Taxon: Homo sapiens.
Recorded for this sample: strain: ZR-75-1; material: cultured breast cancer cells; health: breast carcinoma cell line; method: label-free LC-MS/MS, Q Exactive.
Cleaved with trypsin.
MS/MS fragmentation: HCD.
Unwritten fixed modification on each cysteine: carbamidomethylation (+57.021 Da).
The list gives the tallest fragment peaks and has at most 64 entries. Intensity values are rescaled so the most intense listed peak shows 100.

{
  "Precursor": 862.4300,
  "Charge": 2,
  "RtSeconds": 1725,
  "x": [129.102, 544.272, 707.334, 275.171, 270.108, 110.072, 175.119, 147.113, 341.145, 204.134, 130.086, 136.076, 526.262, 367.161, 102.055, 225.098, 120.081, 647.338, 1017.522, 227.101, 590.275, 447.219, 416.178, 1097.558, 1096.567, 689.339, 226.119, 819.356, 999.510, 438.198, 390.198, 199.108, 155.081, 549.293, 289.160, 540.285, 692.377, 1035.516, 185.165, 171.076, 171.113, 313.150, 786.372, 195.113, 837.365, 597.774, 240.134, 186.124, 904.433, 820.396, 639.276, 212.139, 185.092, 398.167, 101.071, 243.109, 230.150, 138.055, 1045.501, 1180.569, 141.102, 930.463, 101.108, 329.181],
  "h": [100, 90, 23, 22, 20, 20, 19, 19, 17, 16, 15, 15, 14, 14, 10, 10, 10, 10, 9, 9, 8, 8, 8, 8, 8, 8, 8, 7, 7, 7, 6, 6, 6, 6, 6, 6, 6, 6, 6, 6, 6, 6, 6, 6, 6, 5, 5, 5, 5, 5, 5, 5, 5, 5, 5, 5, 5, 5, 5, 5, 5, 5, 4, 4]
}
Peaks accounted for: 147.113 y1; 204.134 y2; 275.171 y3; 390.198 y4; 447.219 y5; 544.272 y6; 707.334 y7; 1035.516 y10; 230.150 b2; 590.275 b6; 689.339 b7; 904.433 b9; 1017.522 b10; 1180.569 b11; 129.102 y1-H2O; 130.086 y1-NH3; 186.124 y2-H2O; 526.262 y6-H2O; 212.139 b2-H2O; 999.510 b10-H2O; 101.108 a1; 155.081 internal PG; 270.108 internal PGD; 329.181 internal TNI; 341.145 internal PGDA; 398.167 internal PGDAG; 136.076 imm. Y
Call: KTSASDVTNIYPGDAGK (confident)
Molecular formula: C73H118N20O28 | Theoretical neutral mass: 1722.8424 Da | Mass error: +1.7 ppm | Share of listed intensity explained: 62% | Backbone bonds with an ion: 11 of 16 | From protein: Rab3 GTPase-activating protein catalytic subunit (RAB3GAP1, Q15042) | Residues whose order the peaks leave open: K1-T2, S3-D6, T8-N9